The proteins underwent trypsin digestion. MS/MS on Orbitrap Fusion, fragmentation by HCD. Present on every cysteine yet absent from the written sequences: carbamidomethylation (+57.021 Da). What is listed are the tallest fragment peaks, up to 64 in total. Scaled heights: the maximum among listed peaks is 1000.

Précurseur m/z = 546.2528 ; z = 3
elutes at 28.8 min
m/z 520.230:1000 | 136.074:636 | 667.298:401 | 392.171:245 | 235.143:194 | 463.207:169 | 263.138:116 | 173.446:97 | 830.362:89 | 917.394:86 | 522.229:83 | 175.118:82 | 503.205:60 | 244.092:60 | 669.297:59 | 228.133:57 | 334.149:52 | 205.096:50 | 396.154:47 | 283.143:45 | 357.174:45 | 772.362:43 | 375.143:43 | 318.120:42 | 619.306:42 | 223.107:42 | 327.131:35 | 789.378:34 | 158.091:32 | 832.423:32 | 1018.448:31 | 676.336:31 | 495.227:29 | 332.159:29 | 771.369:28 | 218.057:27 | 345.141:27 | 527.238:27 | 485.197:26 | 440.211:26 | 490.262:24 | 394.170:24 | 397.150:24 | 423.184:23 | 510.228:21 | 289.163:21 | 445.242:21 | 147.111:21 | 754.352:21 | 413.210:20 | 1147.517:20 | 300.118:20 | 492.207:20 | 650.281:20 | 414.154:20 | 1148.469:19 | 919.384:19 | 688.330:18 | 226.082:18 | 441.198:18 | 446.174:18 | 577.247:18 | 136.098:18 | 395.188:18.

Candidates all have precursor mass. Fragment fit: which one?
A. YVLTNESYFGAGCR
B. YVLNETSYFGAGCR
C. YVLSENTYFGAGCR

Option B: YVLNETSYFGAGCR. Matched b and y ions: 9 for A, 12 for B and 8 for C.

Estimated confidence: secure
Ion assignments: 136.074 -> imm Y; 158.091 -> y(1)-NH3; 175.118 -> y(1); 205.096 -> int FG; 218.057 -> int GC; 226.082 -> int NE-H2O; 228.133 -> int LN; 235.143 -> a(2); 244.092 -> int NE; 263.138 -> b(2); 318.120 -> y(2)-NH3; 327.131 -> int NET-H2O; 334.149 -> y(6)²⁺; 345.141 -> int NET; 357.174 -> int LNE; 375.143 -> y(3)-NH3; 392.171 -> y(3); 446.174 -> y(4)-NH3; 463.207 -> y(4); 490.262 -> b(4); 503.205 -> y(5)-NH3; 520.230 -> y(5); 619.306 -> b(5); 667.298 -> y(6); 789.378 -> b(7)-H2O; 830.362 -> y(7); 917.394 -> y(8); 1018.448 -> y(9)